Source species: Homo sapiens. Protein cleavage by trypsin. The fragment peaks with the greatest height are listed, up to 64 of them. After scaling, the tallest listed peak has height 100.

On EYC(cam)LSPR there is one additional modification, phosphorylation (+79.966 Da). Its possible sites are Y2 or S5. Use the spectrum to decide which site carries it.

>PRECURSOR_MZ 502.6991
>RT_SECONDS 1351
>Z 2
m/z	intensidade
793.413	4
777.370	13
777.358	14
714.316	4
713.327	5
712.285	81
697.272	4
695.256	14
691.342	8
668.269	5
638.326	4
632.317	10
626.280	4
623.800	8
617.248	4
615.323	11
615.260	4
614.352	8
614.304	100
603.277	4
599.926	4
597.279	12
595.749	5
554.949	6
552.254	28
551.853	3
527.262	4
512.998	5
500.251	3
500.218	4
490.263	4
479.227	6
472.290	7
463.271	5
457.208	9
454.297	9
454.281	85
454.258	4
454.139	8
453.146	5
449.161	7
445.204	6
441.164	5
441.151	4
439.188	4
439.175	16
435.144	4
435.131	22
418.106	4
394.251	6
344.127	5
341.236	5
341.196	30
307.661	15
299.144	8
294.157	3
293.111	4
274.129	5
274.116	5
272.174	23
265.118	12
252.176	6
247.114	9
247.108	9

S5 fits y3 at 439.175, y4 at 552.254 and y5 at 712.285; the alternative, Y2, fails to. The peptide is EYC(cam)LS(ph)PR; the site is S5.

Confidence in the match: confident
Annotation: 265.118 = a2; 272.174 = y2; 293.111 = b2; 307.661 = y5-H3PO4++; 341.196 = y3-H3PO4; 435.131 = b3-H2O; 439.175 = y3; 453.146 = b3; 454.281 = y4-H3PO4; 552.254 = y4; 614.304 = y5-H3PO4; 695.256 = y5-NH3; 712.285 = y5; 777.370 = y6-H3PO4